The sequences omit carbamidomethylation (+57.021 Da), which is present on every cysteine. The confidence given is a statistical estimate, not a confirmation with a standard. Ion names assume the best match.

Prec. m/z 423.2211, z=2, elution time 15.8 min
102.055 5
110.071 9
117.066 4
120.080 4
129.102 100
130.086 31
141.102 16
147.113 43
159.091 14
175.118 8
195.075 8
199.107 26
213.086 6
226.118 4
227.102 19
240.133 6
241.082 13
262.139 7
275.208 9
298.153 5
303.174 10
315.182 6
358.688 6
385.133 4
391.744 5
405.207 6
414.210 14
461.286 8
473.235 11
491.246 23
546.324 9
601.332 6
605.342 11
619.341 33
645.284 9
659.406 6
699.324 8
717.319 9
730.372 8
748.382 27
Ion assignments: 129.10 y1-H2O+, 147.11 y1+, 619.34 y6+, 130.09 y1-NH3+, 748.38 y7+, 199.11 a2+, 491.25 y5+, 227.10 b2+, 473.24 y5-H2O+, 730.37 y7-H2O+, 699.32 b7+, 262.14 y2+, 601.33 y6-H2O+, 102.06 E immonium
Match: PEKGTADK
Confidence: high, 98%
Formula: C35H60N10O14
Calculated monoisotopic mass: 844.4290 Da
Mass error: -1.7 ppm
Share of listed intensity explained: 62%
Residues whose order the peaks leave open: G4-A6

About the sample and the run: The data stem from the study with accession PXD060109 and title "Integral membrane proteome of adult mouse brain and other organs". Sample source (organism): Mus musculus. Sample conditions: genotype: wild type; material: intestine; extract: integral membrane fraction (carbonate-extracted); time: adult. Digestion protease: trypsin.